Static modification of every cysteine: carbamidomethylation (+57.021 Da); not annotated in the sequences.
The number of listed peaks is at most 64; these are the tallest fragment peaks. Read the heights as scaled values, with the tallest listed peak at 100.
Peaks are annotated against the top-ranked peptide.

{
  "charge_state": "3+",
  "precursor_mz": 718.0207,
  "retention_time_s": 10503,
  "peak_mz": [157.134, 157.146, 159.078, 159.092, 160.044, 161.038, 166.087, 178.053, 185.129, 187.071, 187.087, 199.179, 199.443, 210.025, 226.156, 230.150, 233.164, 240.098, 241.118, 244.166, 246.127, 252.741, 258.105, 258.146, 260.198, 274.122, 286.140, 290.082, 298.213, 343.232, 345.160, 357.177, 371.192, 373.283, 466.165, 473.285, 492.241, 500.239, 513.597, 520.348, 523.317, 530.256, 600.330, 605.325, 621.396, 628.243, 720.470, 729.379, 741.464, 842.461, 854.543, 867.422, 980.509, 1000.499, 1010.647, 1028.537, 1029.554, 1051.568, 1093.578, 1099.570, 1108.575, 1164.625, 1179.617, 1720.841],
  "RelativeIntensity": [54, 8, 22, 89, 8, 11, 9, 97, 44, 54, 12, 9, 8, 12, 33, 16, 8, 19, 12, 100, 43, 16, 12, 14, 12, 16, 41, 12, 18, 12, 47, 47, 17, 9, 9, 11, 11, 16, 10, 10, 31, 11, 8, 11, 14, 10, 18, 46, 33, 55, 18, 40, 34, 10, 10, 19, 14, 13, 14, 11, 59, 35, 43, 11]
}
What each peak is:
159.078  a2
159.092  imm(W)
187.071  b2
226.156  y2-H2O
244.166  y2
258.146  a3
286.140  b3
343.232  y3
345.160  ALC internal
357.177  b4
371.192  LEQ internal
500.239  LEQE internal
600.330  y5
729.379  y6
842.461  y7
1028.537  y8
1099.570  y9
Candidate: DAVALCEFFAWLEQEVPK, 99%
Theoretical neutral mass: 2151.0347 Da
Intensity explained: 40%
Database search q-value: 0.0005
Organism: Nematostella vectensis
Precursor neutral mass: 2151.040 Da
Order not fixed by the main ion series: D1-A2, L5-F9, Q14-E15, P17-K18

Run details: Taxon: Nematostella vectensis. The enzyme used for digestion was trypsin. Mass spectrometer Q Exactive, fragmentation HCD.